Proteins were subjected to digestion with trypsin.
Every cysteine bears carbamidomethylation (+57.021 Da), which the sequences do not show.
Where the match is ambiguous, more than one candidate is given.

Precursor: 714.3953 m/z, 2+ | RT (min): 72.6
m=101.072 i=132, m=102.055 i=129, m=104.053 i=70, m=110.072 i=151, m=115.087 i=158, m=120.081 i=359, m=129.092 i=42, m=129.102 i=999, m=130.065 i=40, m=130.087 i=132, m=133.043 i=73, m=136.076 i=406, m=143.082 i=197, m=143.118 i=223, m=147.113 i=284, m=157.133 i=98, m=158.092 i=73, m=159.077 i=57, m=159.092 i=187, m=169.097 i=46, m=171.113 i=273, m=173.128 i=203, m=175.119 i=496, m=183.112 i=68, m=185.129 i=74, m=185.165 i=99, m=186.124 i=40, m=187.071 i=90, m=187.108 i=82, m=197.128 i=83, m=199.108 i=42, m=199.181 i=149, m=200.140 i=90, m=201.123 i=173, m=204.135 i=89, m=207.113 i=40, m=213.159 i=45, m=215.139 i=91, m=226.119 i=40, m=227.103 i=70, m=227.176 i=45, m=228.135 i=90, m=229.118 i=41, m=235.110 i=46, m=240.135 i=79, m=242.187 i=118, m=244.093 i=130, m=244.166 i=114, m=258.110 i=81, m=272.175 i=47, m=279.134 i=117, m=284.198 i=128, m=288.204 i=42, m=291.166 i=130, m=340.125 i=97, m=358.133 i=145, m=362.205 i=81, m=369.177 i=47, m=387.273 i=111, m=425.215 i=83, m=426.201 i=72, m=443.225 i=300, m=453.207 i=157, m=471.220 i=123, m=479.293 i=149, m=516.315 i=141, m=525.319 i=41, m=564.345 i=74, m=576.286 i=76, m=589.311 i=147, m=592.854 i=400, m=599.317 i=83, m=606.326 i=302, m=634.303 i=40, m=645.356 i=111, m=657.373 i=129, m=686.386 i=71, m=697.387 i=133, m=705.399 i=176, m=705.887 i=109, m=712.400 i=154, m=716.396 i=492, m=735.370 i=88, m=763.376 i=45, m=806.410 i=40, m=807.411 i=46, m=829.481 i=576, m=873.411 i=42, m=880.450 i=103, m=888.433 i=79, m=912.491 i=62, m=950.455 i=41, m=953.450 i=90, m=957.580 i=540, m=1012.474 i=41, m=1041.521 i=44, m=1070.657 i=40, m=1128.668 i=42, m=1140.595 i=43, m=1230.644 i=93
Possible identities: {"GGEGGIKLAEEVLR": 0.50, "GGEGGIKLAEEVIR": 0.50}
The sequence fits with Ile and with Leu.
Measured neutral mass: 1426.776 Da
Marked peaks for the leading candidate: 829.481 (y7) | 957.580 (y8) | 175.119 (y1) | 716.396 (y6) | 592.854 (y11++) | 443.225 (a6) | 705.399 (p-H2O++) | 453.207 (b6-H2O) | 712.400 (b8) | 479.293 (y8++) | 358.133 (b5) | 516.315 (y4) | 244.093 (b3) | 657.373 (y12++) | 102.055 (immonium E) | 471.220 (b6) | 645.356 (y5) | 387.273 (y3) | 705.887 (p-NH3++) | 340.125 (b5-H2O) | 228.135 (internal GGI) | 599.317 (b7) | 564.345 (y10++) | 158.092 (y1-NH3) | 912.491 (b10) | 1041.521 (b11) | 1140.595 (b12) | 288.204 (y2) | 1070.657 (y9)